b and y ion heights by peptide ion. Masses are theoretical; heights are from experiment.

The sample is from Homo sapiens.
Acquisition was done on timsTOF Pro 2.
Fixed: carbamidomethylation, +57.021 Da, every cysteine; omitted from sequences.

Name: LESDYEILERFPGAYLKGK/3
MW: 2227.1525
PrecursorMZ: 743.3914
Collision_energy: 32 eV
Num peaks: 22
204.134 34 y2
243.134 45 b2
330.166 37 b3
417.248 34 y8 2+
445.193 42 b4
608.256 23 b5
624.809 41 b10 2+
633.354 47 y11 2+
689.896 47 y12 2+
698.343 45 b11 2+
736.435 50 y7
737.299 20 b6
746.438 52 y13 2+
810.959 47 y14 2+
833.488 3 y8
850.383 18 b7
892.491 32 y15 2+
950.004 30 y16 2+
963.467 17 b8
993.520 100 y17 2+
1058.042 60 y18 2+
1395.679 21 b11

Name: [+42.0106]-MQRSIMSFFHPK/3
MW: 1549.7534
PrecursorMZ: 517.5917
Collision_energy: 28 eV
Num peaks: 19
244.166 30 y2
273.129 63 b4 2+
302.117 44 b2
381.224 46 y3
381.700 61 y6 2+
438.707 44 b7 2+
447.221 35 y7 2+
458.218 44 b3
528.293 32 y4
545.250 43 b4
658.334 96 b5
675.361 24 y5
689.358 46 y11 2+
762.393 53 y6
789.375 43 b6
876.407 38 b7
893.434 100 y7
1023.475 26 b8
1170.543 9 b9

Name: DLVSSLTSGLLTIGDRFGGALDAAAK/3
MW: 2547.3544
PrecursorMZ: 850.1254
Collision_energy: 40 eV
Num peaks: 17
229.118 38 b2
328.187 76 b3
415.219 46 b4
502.251 40 b5
624.820 76 y13 2+
716.394 31 y8
731.886 71 y15 2+
773.415 15 y9
844.970 81 y17 2+
860.436 61 b9
873.481 75 y18 2+
916.997 39 y19 2+
967.521 28 y20 2+
1024.063 100 y21 2+
1067.579 43 y22 2+
1111.095 50 y23 2+
1160.629 60 y24 2+

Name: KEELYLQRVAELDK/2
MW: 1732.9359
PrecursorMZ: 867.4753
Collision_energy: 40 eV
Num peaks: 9
375.224 76 y3
500.271 66 b4
504.266 31 y4
575.304 100 y5
776.419 39 b6
958.532 25 y8
1060.579 7 b8
1234.679 31 y10
1359.727 55 b11

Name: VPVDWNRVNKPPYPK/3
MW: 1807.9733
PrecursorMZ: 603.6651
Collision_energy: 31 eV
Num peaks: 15
301.171 72 y5 2+
365.218 17 y6 2+
504.282 44 y4
540.783 59 b9 2+
597.303 78 b5
601.334 14 y5
606.846 71 y10 2+
699.886 95 y11 2+
729.429 34 y6
757.399 100 y12 2+
806.933 64 y13 2+
831.941 10 b14 2+
843.472 43 y7
855.460 81 y14 2+
1212.685 41 y10

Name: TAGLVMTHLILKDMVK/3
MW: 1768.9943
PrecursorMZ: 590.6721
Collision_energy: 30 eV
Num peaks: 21
230.114 34 b3
343.198 27 b4
377.222 24 y3
480.302 28 y8 2+
492.249 22 y4
573.307 43 b6
599.355 30 y10 2+
664.875 49 y11 2+
714.409 29 y12 2+
733.428 12 y6
770.951 9 y13 2+
799.462 100 y14 2+
811.413 22 b8
812.452 2 b15 2+
834.981 6 y15 2+
846.512 20 y7
959.596 6 y8
1096.655 23 y9
1197.702 7 y10
1328.743 19 y11
1427.811 3 y12

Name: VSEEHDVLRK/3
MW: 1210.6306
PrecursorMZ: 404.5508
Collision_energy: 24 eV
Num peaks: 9
303.214 29 y2
384.230 75 y6 2+
448.751 58 y7 2+
513.272 54 y8 2+
515.366 42 y4
556.788 100 y9 2+
630.393 64 y5
767.452 29 y6
896.495 39 y7

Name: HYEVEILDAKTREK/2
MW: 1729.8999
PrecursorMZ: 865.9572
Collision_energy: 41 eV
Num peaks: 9
658.283 100 b5
732.436 61 y6
847.463 54 y7
884.451 28 b7
960.547 76 y8
999.478 100 b8
1070.515 73 b9
1202.674 40 y10
1593.848 37 y13

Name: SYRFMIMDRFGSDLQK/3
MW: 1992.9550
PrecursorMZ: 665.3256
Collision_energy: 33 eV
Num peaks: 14
388.255 67 y3
590.314 51 y5
600.786 81 b9 2+
685.313 19 b5
702.831 99 b11 2+
746.347 97 b12 2+
794.387 73 y13 2+
794.404 70 y7
803.861 91 b13 2+
860.403 98 b14 2+
872.437 82 y14 2+
924.432 100 b15 2+
1044.464 44 b8
1404.655 10 b11

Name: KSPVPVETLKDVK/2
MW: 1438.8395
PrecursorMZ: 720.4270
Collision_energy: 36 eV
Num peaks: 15
246.181 50 y2
313.187 36 b3
361.208 62 y3
412.255 100 b4
703.435 28 y6
737.419 57 b7
832.477 31 y7
931.546 5 y8
951.551 52 b9
1028.599 91 y9
1079.646 45 b10
1194.673 6 b11
1224.720 50 y11
1293.741 51 b12
1311.752 24 y12

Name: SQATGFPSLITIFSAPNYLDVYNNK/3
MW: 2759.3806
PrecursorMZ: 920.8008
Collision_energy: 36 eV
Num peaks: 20
375.199 78 y3
538.262 36 y4
592.273 46 b6
620.304 65 y10 2+
752.357 46 y6
772.873 67 y13 2+
776.357 45 b8
865.441 47 y7
879.938 74 y15 2+
889.441 50 b9
1002.525 16 b10
1028.505 41 y8
1085.065 61 y19 2+
1103.573 100 b11
1216.657 33 b12
1239.600 29 y10
1310.638 29 y11
1397.670 24 y12
1521.795 32 b15
1544.738 34 y13

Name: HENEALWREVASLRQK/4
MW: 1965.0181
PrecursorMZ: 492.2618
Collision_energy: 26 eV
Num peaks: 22
267.109 70 b2
291.119 96 b5 2+
351.716 82 y6 2+
381.152 43 b3
431.272 29 y3
510.194 58 b4
518.752 72 b8 2+
543.823 73 y9 2+
544.357 46 y4
581.231 65 b5
583.273 64 b9 2+
631.389 42 y5
632.807 52 b10 2+
636.862 83 y10 2+
668.326 37 b11 2+
693.404 100 y11 2+
694.315 32 b6
702.426 41 y6
728.923 94 y12 2+
793.444 64 y13 2+
801.494 40 y7
930.537 32 y8

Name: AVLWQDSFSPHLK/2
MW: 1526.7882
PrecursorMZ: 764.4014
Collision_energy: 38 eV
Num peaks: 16
260.197 77 y2
397.256 72 y3
470.276 94 b4
494.309 40 y4
581.341 58 y5
598.335 55 b5
713.362 41 b6
728.409 34 y6
815.441 63 y7
930.468 100 y8
1034.494 29 b9
1058.526 43 y9
1131.547 59 b10
1244.606 71 y10
1357.690 14 y11
1381.690 16 b12